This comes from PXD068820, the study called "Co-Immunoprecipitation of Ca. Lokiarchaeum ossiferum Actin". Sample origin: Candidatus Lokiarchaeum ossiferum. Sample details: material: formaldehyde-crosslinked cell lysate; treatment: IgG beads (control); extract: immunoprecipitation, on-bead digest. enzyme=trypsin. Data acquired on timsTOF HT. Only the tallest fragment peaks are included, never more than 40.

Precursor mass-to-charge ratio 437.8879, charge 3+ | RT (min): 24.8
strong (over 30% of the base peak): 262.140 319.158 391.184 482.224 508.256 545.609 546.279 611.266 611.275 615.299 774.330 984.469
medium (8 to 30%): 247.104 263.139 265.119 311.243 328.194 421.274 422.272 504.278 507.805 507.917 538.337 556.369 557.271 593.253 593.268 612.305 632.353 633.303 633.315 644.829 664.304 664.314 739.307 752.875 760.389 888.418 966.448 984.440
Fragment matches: {"319.158": "y3", "482.224": "y4", "611.266": "y5", "774.330": "y6", "984.469": "y8", "328.194": "b3", "538.337": "b5", "593.253": "y5-H2O", "966.448": "y8-H2O", "612.305": "y10-NH3++"}
Top candidate: AQKPIYEYDGK
How sure: very high
PTMs: none
Calculated monoisotopic mass: 1310.6507 Da
Precursor mass error: -6.7 ppm
Intensity explained: 41%
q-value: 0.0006
Protein match: ATP citrate synthase (NEF87_000073, A0ABY6HKG4)
Organism: Candidatus Lokiarchaeum
Residues the ladder does not order: A1-K3, P4-I5, D9-K11